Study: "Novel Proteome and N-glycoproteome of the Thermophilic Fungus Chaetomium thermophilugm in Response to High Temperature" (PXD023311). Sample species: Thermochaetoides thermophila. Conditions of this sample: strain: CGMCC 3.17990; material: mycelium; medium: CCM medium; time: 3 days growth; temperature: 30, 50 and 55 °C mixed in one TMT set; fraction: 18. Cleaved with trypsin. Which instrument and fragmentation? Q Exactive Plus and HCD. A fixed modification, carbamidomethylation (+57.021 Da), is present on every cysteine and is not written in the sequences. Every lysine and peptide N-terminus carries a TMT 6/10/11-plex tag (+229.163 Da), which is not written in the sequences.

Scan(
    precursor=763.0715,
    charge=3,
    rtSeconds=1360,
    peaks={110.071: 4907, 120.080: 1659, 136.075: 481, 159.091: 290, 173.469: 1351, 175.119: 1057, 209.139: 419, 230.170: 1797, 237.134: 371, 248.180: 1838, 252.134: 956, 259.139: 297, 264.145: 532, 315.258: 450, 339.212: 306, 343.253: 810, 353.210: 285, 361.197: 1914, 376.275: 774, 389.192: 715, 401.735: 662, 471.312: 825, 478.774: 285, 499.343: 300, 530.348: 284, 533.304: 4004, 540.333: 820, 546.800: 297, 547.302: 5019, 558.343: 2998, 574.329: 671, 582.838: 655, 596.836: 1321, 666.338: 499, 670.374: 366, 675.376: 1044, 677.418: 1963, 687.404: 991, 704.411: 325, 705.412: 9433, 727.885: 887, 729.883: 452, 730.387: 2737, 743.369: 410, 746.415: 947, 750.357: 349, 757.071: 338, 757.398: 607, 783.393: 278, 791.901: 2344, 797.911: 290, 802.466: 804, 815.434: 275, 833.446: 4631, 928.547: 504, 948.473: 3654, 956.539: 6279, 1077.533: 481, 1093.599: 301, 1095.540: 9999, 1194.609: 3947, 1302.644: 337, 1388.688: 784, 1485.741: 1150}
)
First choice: IQSFPPGHVFDSATGQITR
ID confidence: firm, 99%
Modified residues: only the fixed ones | Precursor error: -1.4 ppm | Explained intensity: 81% | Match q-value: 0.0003 | Protein: asparagine synthase (glutamine-hydrolyzing) (CTHT_0063130, G0SEB2) | Location: 164-182 | Precursor neutral mass: 2286.193 Da | Residues the ladder does not order: G15-T18
Ion assignments: 110.071 H immonium, 120.080 F immonium, 175.119 y1, 209.139 int(HV-CO), 230.170 intact tag, 237.134 int(HV), 252.134 int(PPG), 259.139 y2-NH3, 315.258 a1, 343.253 b1, 389.192 int(PPGH), 471.312 b2, 530.348 a3, 540.333 b3-H2O, 547.302 b8(2+), 558.343 b3, 574.329 y5, 596.836 b9(2+), 666.338 y12(2+), 670.374 b10(2+), 675.376 y6, 677.418 a4, 687.404 b4-H2O, 705.412 b4, 727.885 b11(2+), 743.369 y14(2+), 746.415 y7, 757.071 p-H2O(3+), 757.398 p-NH3(3+), 783.393 y15-NH3(2+), 791.901 y15(2+), 797.911 b13-H2O(2+), 802.466 b5, 815.434 y8-H2O, 833.446 y8, 928.547 a7, 948.473 y9, 956.539 b7, 1077.533 y10-H2O, 1093.599 b8, 1095.540 y10, 1194.609 y11, 1388.688 y13, 1485.741 y14